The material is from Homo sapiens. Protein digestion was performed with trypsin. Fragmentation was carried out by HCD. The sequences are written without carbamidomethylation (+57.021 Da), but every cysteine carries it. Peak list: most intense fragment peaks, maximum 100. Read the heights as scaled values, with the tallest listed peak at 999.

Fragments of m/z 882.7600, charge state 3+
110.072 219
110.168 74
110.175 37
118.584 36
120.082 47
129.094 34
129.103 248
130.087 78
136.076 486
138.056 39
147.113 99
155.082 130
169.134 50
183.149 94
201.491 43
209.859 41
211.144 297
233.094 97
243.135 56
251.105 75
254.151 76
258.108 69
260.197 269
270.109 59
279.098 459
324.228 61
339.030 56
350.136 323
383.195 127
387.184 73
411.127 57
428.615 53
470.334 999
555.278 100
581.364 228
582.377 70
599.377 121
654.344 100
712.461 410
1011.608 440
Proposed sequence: YDAMALGNHEFDN[+0.9840]GVEGLIEPLLK
Confidence: likely
Lower-ranked matches: YDAMALGN[+0.9840]HEFDNGVEGLIEPLLK (unlikely)
From protein: 5'-nucleotidase (NT5E, P21589)
Location: 110-133
Precursor neutral mass: 2645.258 Da
What each peak is under the best match: {"470.334": "y4+", "136.076": "Y immonium", "279.098": "b2+", "1011.608": "y9+", "712.461": "y6+", "350.136": "b3+", "211.144": "int(PL)", "260.197": "y2+", "129.103": "y1-H2O+", "581.364": "y5-H2O+", "110.072": "H immonium", "599.377": "y5+", "147.113": "y1+", "183.149": "int(PL-CO)", "130.087": "y1-NH3+", "251.105": "a2+", "324.228": "int(PLL)", "243.135": "int(IE)", "120.082": "F immonium"}